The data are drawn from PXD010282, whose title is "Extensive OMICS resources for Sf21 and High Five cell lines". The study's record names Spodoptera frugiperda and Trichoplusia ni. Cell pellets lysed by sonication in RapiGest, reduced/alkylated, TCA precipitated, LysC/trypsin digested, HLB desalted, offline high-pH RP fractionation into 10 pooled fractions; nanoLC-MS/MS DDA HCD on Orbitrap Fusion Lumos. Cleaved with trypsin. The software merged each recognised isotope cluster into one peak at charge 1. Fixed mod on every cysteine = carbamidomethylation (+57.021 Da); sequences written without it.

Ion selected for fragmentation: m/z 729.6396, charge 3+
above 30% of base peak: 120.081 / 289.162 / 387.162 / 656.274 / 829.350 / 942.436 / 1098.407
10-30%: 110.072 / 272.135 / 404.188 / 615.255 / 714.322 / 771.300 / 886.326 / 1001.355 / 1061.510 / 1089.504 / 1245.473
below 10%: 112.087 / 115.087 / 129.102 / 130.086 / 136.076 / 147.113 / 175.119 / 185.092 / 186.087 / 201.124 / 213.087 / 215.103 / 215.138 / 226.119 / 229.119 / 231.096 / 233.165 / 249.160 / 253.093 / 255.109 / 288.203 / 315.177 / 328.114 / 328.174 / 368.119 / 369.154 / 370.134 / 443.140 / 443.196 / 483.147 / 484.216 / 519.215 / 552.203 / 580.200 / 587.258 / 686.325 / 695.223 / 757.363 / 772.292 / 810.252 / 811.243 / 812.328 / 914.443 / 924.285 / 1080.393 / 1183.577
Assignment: RDDPMVDLFPDDDHDDNR
Probability: 99%
Runners-up: nothing close
Precursor mass error: -0.0 ppm | Intensity explained: 92% | Bonds covered: 16 of 17 | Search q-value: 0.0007 | Measured neutral mass: 2185.897 Da | Order not shown by the fragments: R1-D2
Assignments: y1 at 175.119 | y2 at 289.162 | y3 at 404.188 | y4 at 519.215 | y5 at 656.274 | y6 at 771.300 | y7 at 886.326 | y8 at 1001.355 | y9 at 1098.407 | y10 at 1245.473 | b2 at 272.135 | b3 at 387.162 | b4 at 484.216 | b5 at 615.255 | b6 at 714.322 | b7 at 829.350 | b8 at 942.436 | b9 at 1089.504 | y9-H2O at 1080.393 | b2-NH3 at 255.109 | b3-H2O at 369.154 | b3-NH3 at 370.134 | b7-NH3 at 812.328 | a5 at 587.258 | a6 at 686.325 | a8 at 914.443 | a9 at 1061.510 | internal DP-CO at 185.092 | internal DL-CO at 201.124 | internal DP at 213.087 | internal VD at 215.103 | internal DL at 229.119 | internal DH at 253.093 | internal DDP at 328.114 | internal DDH at 368.119 | internal PDDD at 443.140 | internal DPMV at 443.196 | internal DDDH at 483.147 | internal PDDDH at 580.200 | internal PDDDHD at 695.223 | imm. H at 110.072 | imm. R-NH3 at 112.087 | imm. F at 120.081